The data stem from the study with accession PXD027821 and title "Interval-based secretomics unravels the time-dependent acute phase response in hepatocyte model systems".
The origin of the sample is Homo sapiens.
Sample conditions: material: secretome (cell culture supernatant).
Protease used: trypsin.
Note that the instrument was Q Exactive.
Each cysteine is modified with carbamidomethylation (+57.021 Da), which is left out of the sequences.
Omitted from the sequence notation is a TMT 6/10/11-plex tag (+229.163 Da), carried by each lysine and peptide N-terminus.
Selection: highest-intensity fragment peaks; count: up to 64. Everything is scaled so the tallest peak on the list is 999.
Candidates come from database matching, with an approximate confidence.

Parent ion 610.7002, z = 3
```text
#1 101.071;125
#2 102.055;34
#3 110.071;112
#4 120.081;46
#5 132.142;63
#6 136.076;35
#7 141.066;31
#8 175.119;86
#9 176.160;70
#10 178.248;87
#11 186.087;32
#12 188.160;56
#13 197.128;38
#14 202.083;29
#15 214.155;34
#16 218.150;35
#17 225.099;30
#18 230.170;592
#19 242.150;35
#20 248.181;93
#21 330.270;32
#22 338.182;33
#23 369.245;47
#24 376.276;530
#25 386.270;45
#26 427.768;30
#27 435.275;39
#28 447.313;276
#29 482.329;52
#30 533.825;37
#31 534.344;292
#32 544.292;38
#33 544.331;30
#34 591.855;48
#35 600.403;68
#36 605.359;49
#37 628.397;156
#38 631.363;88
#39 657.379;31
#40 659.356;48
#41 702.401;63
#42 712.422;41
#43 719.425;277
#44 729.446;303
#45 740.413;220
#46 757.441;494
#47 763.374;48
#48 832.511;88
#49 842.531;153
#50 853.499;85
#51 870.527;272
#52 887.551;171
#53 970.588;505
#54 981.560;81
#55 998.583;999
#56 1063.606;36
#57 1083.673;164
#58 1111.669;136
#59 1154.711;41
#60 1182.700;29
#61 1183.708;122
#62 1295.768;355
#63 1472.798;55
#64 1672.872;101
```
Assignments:
- y1, 376.276
- y2, 447.313
- y3, 534.344
- y5, 719.425
- y6, 832.511
- b1, 386.270
- b3, 628.397
- b4, 757.441
- b5, 870.527
- b6, 998.583
- b7, 1111.669
- b8, 1182.700
- b8^2, 591.855
- y4-17, 631.363
- y5-17, 702.401
- b2-17, 482.329
- b4-17, 740.413
- b5-17, 853.499
- b6-17, 981.560
- a3, 600.403
- a4, 729.446
- a5, 842.531
- a6, 970.588
- a7, 1083.673
- a8, 1154.711
- internal AN, 186.087
- internal NS, 202.083
- internal LQ-28, 214.155
- internal LQ, 242.150
- Q immonium, 101.071
- E immonium, 102.055
- whole tag, 230.170
Match: RLEELQLANSAK (99%)
PTMs: only the fixed ones | Molecular formula: C74[13C]8H142N20[15N]2O24 | Monoisotopic mass: 1829.0776 Da | Precursor mass error: +0.6 ppm | Backbone bonds with an ion: 10 of 11 | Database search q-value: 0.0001 | Organism: Homo sapiens | Order taken from the database: L2-E3